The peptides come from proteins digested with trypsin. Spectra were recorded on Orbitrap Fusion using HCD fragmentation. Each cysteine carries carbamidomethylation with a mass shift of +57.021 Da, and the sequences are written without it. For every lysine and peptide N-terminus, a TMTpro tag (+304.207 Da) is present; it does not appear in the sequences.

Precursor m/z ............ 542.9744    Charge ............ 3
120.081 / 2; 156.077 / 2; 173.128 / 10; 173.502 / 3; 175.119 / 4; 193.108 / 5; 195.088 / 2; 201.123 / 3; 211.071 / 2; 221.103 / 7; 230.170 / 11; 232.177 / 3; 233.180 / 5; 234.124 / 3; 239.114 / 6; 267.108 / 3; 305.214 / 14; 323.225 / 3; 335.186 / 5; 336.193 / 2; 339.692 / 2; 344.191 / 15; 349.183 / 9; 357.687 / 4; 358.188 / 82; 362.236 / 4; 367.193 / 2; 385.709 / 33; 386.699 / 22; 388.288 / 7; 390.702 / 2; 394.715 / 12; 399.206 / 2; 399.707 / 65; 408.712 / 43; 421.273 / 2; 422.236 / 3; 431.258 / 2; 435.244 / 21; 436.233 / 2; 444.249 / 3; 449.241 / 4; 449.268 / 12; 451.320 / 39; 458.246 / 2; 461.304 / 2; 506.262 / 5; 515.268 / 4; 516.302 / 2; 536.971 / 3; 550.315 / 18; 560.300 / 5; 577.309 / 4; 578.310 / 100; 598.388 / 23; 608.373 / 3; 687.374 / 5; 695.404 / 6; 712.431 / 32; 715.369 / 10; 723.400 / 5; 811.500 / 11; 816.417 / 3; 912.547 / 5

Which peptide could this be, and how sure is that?
GSEHTVNFK
Confidence in the match: 99%

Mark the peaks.
imm(F) 120.081, int(TV-CO) 173.128, int(TV) 201.123, int(HT-H2O) 221.103, int(HT) 239.114, int(EH) 267.108, tag ion 305.214, b4-H2O^2 349.183, b4^2 358.188, b1 362.236, b5-H2O^2 399.707, b5^2 408.712, a2 421.273, b2-H2O 431.258, b6-H2O^2 449.241, b2 449.268, y1 451.320, b6^2 458.246, b7-H2O^2 506.262, b7^2 515.268, y6-H2O^2 516.302, p-H2O^3 536.971, a3 550.315, b3-H2O 560.300, b3 578.310, y2 598.388, a4 687.374, y3-NH3 695.404, y3 712.431, b4 715.369, y4 811.500, b5 816.417, y5 912.547

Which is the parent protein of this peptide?
Carbonic anhydrase-related protein (Ca8, Q5PPN4), residues 126 to 134.